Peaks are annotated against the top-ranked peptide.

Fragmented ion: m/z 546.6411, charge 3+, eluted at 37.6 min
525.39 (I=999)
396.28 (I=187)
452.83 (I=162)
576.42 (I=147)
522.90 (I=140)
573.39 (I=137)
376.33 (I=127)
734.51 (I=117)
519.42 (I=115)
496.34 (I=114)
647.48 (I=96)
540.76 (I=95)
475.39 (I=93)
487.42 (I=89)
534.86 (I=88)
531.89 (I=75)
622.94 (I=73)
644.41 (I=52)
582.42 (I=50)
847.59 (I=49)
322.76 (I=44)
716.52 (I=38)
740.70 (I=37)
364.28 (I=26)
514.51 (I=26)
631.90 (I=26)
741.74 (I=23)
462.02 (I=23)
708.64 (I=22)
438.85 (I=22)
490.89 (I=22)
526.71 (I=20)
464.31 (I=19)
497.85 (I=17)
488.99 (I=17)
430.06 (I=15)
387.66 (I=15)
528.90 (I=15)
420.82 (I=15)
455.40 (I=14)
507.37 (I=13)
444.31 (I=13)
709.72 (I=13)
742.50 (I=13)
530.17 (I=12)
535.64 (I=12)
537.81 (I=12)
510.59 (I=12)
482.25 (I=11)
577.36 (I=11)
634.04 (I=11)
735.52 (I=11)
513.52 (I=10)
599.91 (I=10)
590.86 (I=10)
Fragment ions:
- 376.33: y1 +K[TMT6plex]
- 475.39: y2 +V
- 576.42: y3 +T
- 647.48: y4 +A
- 734.51: y5 +S
- 847.59: y6 +L
- 644.41: b3 +[TMT6plex]-YNH
- 322.76: b3^2
- 396.28: b4^2 +M[Oxidation]
- 452.83: b5^2 +L
- 496.34: b6^2 +S
- 531.89: b7^2 +A
- 582.42: b8^2 +T
- 631.90: b9^2 +V
- 716.52: y5-18
- 487.42: b6-18^2
- 522.90: b7-18^2
- 573.39: b8-18^2
- 540.76: parent-18^3
- 577.36: y3 13C
- 735.52: y5 13C
Proposed sequence: [TMT6plex]-YNHM[Oxidation]LSATVK[TMT6plex] (almost certain, 99%)
Monoisotopic mass: 1636.9013 Da | Precursor error: +0.1 ppm | Explained intensity: 51% | From protein: Condensin complex subunit 1 (NCAPD2, Q15021) | Protein positions: 234-243 | Neutral mass: 1636.901 Da | Stretches of unproven order: Y1-H3

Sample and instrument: The sample comes from Homo sapiens. Conditions of this sample: run type: fraction series; strain: Jurkat; material: cells; health: T-cell acute lymphoblastic leukemia cell line; time: 4 hours; tmt channels: vehicle (DMSO) x3, ALV1 1 µM, ALV2 1 µM; fraction: 24. The digest was prepared with trypsin. Which instrument and fragmentation? Orbitrap Fusion Lumos and CID. Fragments were measured at unit resolution, so match them within 0.5 m/z.